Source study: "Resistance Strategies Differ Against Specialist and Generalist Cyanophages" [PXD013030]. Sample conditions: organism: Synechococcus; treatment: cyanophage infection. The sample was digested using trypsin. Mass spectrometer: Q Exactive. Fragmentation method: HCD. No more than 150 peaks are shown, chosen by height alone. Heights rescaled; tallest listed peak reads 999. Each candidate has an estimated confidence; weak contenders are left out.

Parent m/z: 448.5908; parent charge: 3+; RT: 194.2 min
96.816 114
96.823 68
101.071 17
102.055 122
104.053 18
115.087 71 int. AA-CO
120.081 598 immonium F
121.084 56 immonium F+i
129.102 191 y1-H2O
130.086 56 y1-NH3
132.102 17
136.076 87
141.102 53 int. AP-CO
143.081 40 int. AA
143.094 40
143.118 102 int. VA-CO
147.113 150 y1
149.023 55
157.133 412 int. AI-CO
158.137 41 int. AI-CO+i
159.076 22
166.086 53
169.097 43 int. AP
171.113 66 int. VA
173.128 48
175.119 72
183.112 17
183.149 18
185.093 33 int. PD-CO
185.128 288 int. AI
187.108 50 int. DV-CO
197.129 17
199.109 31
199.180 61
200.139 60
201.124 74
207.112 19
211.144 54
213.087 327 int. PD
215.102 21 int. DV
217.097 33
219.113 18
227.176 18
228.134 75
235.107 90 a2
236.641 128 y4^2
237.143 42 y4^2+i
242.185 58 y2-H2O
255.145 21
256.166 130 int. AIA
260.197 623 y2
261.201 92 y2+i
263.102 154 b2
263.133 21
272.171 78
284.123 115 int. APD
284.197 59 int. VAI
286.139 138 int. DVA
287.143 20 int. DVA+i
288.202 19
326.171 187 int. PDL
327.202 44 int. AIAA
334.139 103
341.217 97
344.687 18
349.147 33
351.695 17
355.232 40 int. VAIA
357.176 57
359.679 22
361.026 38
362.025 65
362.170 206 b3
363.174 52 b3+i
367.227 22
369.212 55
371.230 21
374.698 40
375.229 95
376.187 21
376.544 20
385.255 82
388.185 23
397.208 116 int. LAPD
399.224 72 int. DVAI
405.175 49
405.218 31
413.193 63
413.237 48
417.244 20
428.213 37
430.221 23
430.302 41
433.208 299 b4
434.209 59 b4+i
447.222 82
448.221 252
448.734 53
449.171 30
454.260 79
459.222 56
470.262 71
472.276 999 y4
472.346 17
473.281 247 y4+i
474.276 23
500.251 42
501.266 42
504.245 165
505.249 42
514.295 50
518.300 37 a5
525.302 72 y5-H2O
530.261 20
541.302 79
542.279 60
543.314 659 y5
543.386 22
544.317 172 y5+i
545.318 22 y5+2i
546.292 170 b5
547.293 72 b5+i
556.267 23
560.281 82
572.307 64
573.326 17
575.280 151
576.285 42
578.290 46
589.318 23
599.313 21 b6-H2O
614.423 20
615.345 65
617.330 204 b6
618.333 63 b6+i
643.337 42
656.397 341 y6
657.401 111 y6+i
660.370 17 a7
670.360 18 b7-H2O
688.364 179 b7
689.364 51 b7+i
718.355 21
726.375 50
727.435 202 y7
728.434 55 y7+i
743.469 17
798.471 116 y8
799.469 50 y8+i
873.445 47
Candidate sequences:
1. FDVAIAALAPDLK	99%
Modifications: none; Error: +0.7 ppm; Intensity explained: 68%; Bond coverage: 10 of 12; Observed mass: 1342.751 Da